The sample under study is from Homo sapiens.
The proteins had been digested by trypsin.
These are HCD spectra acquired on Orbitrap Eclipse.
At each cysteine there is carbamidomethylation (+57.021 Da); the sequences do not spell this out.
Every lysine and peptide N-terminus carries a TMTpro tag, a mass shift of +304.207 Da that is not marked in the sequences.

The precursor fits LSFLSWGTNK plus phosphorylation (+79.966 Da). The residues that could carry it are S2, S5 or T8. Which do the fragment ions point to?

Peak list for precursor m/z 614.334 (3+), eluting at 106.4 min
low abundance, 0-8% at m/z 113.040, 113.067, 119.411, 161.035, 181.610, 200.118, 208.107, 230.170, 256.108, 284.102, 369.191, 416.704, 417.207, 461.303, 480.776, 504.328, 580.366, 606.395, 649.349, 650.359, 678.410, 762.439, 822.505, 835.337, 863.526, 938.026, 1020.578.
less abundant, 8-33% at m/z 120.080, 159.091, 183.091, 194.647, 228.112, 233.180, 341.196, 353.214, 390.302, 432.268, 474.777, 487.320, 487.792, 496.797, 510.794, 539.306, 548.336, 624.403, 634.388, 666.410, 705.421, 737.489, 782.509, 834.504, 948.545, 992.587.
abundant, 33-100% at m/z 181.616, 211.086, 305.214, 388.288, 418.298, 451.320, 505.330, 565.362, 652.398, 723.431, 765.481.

The site is S5: LSFLS(ph)WGTNK. Ion evidence (b2 at 505.330, b3 at 652.398 and b4 at 765.481) fits S5, not S2. Fits S5, not T8: y3 at 666.410 and y4 at 723.431.

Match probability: 0.99
Assigned peaks: b3 (652.398); b2 (505.330); y1 (451.320); y4 (723.431); y2 (565.362); b4 (765.481); b1 (418.298); tag ion (305.214); y3 (666.410); imm W (159.091); a3 (624.403); imm F (120.080); y4-H2O (705.421); b3-H2O (634.388); b5-H3PO4 (834.504); b2-H2O (487.320); y2-NH3 (548.336); a1 (390.302); y4-H2O(2+) (353.214); a4 (737.489); b6-H3PO4 (1020.578)